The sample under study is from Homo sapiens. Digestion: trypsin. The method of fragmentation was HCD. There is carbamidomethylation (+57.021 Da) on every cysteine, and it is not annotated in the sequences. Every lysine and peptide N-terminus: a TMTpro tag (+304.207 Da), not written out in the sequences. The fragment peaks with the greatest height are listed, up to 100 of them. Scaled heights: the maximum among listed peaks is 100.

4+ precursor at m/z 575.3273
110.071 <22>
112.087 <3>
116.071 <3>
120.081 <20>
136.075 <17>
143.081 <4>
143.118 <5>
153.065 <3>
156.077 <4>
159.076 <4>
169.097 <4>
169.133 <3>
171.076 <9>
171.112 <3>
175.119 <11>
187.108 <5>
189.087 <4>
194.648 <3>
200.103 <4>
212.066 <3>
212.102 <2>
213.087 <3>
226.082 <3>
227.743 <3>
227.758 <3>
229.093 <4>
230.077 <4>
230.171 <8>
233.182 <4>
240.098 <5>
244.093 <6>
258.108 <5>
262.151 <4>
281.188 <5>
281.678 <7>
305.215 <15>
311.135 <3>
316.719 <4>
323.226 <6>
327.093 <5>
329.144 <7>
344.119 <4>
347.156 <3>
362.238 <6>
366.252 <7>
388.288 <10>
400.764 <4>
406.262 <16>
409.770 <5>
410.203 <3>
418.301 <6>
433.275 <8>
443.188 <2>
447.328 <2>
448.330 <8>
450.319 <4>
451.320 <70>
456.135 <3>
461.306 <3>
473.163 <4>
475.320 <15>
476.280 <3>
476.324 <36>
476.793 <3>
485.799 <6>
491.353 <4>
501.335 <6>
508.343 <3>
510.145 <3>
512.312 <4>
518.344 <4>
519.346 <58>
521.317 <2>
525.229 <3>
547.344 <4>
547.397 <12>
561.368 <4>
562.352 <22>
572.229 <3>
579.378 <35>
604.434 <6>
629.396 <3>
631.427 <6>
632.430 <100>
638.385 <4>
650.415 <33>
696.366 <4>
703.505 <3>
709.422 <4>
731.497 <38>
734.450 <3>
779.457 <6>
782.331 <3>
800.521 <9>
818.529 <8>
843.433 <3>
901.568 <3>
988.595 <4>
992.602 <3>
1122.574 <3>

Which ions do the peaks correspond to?
451.320 → y1
579.378 → y2
650.415 → y3
779.457 → y4
1122.574 → y7
406.262 → b1
519.346 → b2
632.430 → b3
731.497 → b4
818.529 → b5
561.368 → y2-H2O
562.352 → y2-NH3
281.678 → y2-NH3++
501.335 → b2-H2O
800.521 → b5-H2O
901.568 → b6-H2O
988.595 → b7-H2O
491.353 → a2
604.434 → a3
703.505 → a4
143.118 → int. AV-CO
159.076 → int. SA
169.097 → int. VS-H2O
171.076 → int. ST-H2O
171.112 → int. AV
187.108 → int. VS
189.087 → int. ST
200.103 → int. AQ
226.082 → int. NE-H2O
229.093 → int. NN
230.077 → int. DN
244.093 → int. NE
329.144 → int. VDN
344.119 → int. DNN
347.156 → int. STSA
443.188 → int. VDNN
473.163 → int. DNNE
305.215 → whole tag

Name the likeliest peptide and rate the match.
TLLVSTSAVDNNEAQK (confidence 99%)

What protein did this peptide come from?
RNA-binding protein 26 (RBM26, Q5T8P6), residues 710 to 725.